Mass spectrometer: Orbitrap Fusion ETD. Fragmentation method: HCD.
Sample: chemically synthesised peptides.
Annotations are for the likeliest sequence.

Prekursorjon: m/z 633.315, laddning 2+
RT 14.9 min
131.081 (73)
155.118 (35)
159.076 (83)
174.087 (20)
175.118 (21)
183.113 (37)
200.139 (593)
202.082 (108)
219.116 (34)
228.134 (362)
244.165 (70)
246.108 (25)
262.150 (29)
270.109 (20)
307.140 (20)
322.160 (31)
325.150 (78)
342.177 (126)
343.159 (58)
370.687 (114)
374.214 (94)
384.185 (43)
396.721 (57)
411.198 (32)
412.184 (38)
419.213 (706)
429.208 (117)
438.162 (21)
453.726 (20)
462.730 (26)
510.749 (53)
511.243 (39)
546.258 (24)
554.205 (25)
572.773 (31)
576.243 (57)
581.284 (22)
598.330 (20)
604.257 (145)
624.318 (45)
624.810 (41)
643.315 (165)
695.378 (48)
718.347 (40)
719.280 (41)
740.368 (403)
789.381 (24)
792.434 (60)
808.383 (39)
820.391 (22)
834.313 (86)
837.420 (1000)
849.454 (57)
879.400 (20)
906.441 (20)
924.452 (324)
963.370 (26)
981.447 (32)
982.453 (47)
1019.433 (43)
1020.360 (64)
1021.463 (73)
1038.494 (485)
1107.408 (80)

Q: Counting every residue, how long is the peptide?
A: Peptide length = 12 residues.

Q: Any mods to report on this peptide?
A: No, nothing to report.

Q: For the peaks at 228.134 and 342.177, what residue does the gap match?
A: The observed gap, 114.043, agrees with the residue mass of asparagine (N), 114.043.

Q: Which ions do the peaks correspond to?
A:
| m/z | ion |
|---|---|
| 175.12 | y1 |
| 374.21 | y3 |
| 546.26 | y5 |
| 643.32 | y6 |
| 322.16 | y6^2+ |
| 740.37 | y7 |
| 370.69 | y7^2+ |
| 837.42 | y8 |
| 419.21 | y8^2+ |
| 924.45 | y9 |
| 462.73 | y9^2+ |
| 1038.49 | y10 |
| 228.13 | b2 |
| 342.18 | b3 |
| 429.21 | b4 |
| 820.39 | y8-NH3 |
| 906.44 | y9-H2O |
| 453.73 | y9-H2O^2+ |
| 1021.46 | y10-NH3 |
| 510.75 | y10-H2O^2+ |
| 325.15 | b3-NH3 |
| 411.20 | b4-H2O |
| 412.18 | b4-NH3 |
| 200.14 | a2 |
| 174.09 | internal NS-CO |
| 202.08 | internal NS |
| 270.11 | internal PGD |
| 511.24 | y10-H2O^2+ M+1 |

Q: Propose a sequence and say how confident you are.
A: NINSPPPGDQAR - almost certain

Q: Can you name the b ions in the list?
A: b2, b3 and b4.

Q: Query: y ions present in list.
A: y1, y3, y5, y6, y7, y8, y9 and y10.

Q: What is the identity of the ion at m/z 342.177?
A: Assignment for m/z 342.177: b3, i.e. the first 3 residues (NIN), charge 1+.

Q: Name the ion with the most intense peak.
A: m/z 837.420 corresponds to y8, i.e. the last 8 residues (PPPGDQAR), charge 1+.